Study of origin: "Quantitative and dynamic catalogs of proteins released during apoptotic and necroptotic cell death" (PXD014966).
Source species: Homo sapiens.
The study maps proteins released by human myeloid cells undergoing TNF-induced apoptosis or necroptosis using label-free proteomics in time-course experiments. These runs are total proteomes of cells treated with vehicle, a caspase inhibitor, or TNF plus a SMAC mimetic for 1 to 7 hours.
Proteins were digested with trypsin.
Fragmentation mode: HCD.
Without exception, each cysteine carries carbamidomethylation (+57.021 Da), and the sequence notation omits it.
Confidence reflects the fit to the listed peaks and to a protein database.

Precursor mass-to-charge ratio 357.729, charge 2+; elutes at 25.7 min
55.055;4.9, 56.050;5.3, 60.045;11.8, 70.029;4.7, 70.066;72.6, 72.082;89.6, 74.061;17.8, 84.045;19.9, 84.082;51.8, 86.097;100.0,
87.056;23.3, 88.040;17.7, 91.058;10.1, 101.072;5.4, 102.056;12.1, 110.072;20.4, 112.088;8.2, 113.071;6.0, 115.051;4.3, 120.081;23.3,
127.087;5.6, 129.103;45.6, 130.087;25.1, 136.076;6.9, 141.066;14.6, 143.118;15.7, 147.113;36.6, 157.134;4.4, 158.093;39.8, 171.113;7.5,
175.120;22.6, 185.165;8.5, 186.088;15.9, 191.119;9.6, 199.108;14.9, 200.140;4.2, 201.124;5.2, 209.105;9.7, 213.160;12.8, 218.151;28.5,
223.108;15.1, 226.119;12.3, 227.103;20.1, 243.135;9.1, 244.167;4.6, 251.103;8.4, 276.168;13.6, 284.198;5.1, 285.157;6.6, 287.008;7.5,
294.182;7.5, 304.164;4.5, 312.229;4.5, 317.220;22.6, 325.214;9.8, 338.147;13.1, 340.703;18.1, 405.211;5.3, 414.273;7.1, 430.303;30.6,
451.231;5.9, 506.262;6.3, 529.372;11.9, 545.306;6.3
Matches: {"NAVIVAK": 0.99}
Modified residues: none
Share of listed intensity explained: 50%
Bond coverage: 5 of 6
Observed mass: 713.443 Da
Peaks accounted for: 72.082 (imm V), 84.082 (imm K-NH3), 86.097 (imm L/I), 87.056 (a1), 129.103 (y1-H2O), 130.087 (y1-NH3), 147.113 (y1), 158.093 (a2), 186.088 (b2), 200.140 (y2-H2O), 201.124 (y2-NH3), 218.151 (y2), 284.198 (int AVI), 285.157 (b3), 312.229 (int VIV), 317.220 (y3), 430.303 (y4), 529.372 (y5)